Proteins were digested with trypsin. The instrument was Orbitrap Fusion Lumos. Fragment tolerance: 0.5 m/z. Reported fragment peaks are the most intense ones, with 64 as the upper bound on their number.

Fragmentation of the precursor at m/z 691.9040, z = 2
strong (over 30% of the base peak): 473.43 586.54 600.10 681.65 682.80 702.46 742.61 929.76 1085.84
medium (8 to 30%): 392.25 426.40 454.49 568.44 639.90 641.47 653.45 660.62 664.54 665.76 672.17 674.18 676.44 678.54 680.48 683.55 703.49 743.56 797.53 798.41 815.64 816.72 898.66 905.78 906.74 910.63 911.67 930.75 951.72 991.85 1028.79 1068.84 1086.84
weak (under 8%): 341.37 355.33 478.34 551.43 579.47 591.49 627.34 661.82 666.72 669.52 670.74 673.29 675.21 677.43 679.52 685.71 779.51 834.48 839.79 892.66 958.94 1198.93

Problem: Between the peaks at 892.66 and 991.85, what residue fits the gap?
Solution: A residue mass of 99.07, that of valine (V), matches the observed gap of 99.19.

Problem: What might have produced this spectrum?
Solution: AIIGVNLPNVSTGK
Match probability: 0.99

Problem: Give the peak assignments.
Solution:
392.25: y4+
702.46: y7+ +PNV
815.64: y8+ +L
929.76: y9+ +N
1028.79: y10+ +V
1085.84: y11+ +G
1198.93: y12+ +I
600.10: y12++
355.33: b4+
454.49: b5+ +V
568.44: b6+ +N
681.65: b7+ +L
892.66: b9+ +PN
991.85: b10+ +V
473.43: y5-H2O+
1068.84: y11-NH3+
551.43: b6-NH3+
664.54: b7-NH3+
426.40: a5+
703.49: y7+ isotope
816.72: y8+ isotope
930.75: y9+ isotope
1086.84: y11+ isotope

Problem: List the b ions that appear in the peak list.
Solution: b4, b5, b6, b7, b9 and b10.